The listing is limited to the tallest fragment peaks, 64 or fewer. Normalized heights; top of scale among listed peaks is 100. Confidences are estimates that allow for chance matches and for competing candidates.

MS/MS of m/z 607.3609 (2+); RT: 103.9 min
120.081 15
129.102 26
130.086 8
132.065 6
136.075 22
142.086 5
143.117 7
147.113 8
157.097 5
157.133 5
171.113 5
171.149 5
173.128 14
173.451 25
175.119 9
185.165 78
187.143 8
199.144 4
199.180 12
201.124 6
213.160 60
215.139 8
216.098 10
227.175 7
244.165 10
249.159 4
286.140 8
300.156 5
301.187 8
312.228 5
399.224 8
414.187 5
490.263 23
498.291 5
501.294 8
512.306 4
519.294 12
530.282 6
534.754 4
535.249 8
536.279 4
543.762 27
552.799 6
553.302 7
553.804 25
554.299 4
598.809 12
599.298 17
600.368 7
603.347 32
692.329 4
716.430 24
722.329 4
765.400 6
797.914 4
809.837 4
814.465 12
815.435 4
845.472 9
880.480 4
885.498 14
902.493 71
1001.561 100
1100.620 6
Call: IVVGEILSVER - 0.99
Modifications: none; Chemical formula: C54H96N14O17; Explained intensity: 59%; From protein: Phenylalanine--tRNA ligase beta subunit (pheT, A0ABV2FTR0); Position in protein: 46-56; Species: Enterocloster citroniae; Neutral mass: 1212.707 Da
Fragment matches: y1 at 175.119; y4 at 490.263; y5 at 603.347; y6 at 716.430; y7 at 845.472; y8 at 902.493; y9 at 1001.561; y10 at 1100.620; b2 at 213.160; b3 at 312.228; b5 at 498.291; a2 at 185.165; internal-VG-CO at 129.102; internal-VG at 157.097; internal-VV-CO at 171.149; internal-LS-CO at 173.128; internal-VV at 199.144; internal-IL-CO at 199.180; internal-LS at 201.124; internal-IL at 227.175; internal-VGE at 286.140; internal-GEI at 300.156; internal-VGEI at 399.224
Probably mixed in: TGGLADVVGSLPK [z=2] - y1 at 147.113; b3 at 216.098; y2 at 244.165; y6 at 600.368; y8 at 814.465; y9 at 885.498

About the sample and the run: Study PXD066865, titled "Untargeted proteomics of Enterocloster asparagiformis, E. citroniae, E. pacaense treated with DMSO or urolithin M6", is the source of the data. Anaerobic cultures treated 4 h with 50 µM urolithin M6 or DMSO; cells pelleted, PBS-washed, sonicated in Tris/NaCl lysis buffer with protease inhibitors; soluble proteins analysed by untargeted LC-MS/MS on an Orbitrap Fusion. Experimental condition: material: cell lysate; treatment: vehicle (DMSO); time: 4 h. Digested with trypsin. The instrument was Orbitrap Fusion.